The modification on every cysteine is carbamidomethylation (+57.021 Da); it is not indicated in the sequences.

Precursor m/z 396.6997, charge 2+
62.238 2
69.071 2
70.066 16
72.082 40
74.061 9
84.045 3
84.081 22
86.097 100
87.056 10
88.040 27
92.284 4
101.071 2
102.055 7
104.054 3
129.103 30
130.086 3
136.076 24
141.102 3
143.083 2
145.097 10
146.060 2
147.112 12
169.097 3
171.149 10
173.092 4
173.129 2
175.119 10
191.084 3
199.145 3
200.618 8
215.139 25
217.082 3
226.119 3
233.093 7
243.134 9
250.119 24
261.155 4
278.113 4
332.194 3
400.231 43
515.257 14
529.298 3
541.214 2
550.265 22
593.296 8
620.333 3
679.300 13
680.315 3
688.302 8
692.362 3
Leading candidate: IESMANK [probable]
Molecular formula: C32H57N9O12S; Calculated mass: 791.3847 Da; Matched intensity: 46%; Cleavages seen: 5 of 6; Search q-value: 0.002; Order not fixed by the main ion series: S3-M4
Ions assigned:
- 84.045: Imm-E-H2O
- 84.081: Imm-K-NH3
- 86.097: Imm-L/I
- 87.056: Imm-N
- 102.055: Imm-E
- 104.054: Imm-M
- 129.103: y1-H2O+
- 130.086: y1-NH3+
- 147.112: y1+
- 215.139: a2+
- 243.134: b2+
- 261.155: y2+
- 332.194: y3+
- 550.265: y5+
- 679.300: y6+

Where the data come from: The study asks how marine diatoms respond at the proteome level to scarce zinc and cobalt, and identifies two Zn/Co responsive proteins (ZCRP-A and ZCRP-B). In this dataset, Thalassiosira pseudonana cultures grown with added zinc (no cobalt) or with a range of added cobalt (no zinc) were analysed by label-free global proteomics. Recorded for this sample: organism: Thalassiosira pseudonana; strain: CCMP1335; material: whole cells; treatment: zinc added (no cobalt); time: log phase; medium: EDTA-buffered trace metal seawater medium. The peptides result from digestion with trypsin. The experiment used Q Exactive as its mass spectrometer.